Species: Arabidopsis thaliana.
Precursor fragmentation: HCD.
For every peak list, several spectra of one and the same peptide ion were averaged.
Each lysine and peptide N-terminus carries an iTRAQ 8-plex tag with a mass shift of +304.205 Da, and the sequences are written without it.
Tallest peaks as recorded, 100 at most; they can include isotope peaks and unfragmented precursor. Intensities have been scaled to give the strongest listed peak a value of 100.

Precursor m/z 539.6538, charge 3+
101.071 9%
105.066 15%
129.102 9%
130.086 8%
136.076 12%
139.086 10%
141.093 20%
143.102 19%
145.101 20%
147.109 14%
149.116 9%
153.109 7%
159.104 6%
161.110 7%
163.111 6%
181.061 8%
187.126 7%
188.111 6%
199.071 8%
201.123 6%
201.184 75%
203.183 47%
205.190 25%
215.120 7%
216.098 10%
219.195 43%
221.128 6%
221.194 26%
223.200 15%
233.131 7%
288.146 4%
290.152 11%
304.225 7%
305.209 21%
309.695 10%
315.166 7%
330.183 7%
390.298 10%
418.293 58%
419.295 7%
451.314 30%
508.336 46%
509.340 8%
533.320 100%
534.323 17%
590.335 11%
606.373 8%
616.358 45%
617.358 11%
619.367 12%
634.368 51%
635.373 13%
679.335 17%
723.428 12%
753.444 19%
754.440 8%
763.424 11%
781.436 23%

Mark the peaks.
y1 +K 451.314, y2 +G 508.336, y4 +SQ 723.428, b1 +L 418.293, b2 +D 533.320, b3 +T 634.368, b4 +F 781.436, y3-NH3 619.367, b3-H2O 616.358, b4-H2O 763.424, a1 390.298, a3 606.373, a4 753.444, internal LS 201.123, internal SQ 216.098, immonium Q 101.071, whole tag 305.209, b1 13C 419.295, y2 13C 509.340, b2 13C 534.323, b3-H2O 13C 617.358, b3 13C 635.373, a4 13C 754.440

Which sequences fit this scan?
- LDTFLSQGK	99%

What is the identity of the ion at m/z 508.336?
Identity of m/z 508.336: y2 - the last 2 residues (GK), charge 1+.

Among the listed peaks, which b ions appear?
b1, b2, b3 and b4.

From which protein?
UTP--glucose-1-phosphate uridylyltransferase 2 (UGP2, Q9M9P3), residues 205 to 213.

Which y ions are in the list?
y1, y2 and y4.